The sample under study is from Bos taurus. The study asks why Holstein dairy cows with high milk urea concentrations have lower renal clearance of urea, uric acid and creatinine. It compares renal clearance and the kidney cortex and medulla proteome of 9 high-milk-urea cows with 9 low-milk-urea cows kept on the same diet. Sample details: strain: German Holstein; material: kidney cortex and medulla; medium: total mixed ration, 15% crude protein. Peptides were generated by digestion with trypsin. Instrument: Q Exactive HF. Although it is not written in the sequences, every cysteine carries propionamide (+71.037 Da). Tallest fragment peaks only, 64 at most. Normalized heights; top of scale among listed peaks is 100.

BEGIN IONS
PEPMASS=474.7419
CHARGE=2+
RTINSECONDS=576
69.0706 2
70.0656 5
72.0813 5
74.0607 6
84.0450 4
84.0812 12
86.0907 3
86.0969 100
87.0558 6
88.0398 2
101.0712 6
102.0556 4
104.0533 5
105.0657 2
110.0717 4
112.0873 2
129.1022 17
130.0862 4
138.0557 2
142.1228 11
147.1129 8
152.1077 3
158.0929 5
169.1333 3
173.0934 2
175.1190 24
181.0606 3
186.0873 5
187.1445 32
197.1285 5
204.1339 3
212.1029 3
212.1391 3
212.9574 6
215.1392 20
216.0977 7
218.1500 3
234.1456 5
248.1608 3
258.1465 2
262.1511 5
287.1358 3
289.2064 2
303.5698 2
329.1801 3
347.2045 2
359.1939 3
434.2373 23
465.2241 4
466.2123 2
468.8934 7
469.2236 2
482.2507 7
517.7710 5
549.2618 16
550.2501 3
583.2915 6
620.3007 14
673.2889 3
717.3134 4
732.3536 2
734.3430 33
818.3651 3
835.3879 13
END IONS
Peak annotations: y1 at 175.1190, y3 at 347.2045, y4 at 434.2373, y5 at 549.2618, y6 at 620.3007, y7 at 734.3430, y8 at 835.3879, b2 at 215.1392, b3 at 329.1801, y1-NH3 at 158.0929, y7-NH3 at 717.3134, y8-NH3 at 818.3651, b2-H2O at 197.1285, a2 at 187.1445, internal-AT at 173.0934, internal-NA at 186.0873, internal-TN at 216.0977, internal-TNA at 287.1358, T immonium at 74.0607, L/I immonium at 86.0969, N immonium at 87.0558, D immonium at 88.0398, R-NH3 immonium at 112.0873
ID: ITNADSATR (secure)
Formula: C37H65N13O16 | Theoretical neutral mass: 947.4672 Da | Precursor mass error: +2.1 ppm | Backbone bonds with an ion: 7 of 8 | From protein: Stomatin (STOM, A0AAA9RSI1) | Position in protein: 136-144 | Termini: one end was not made by the enzyme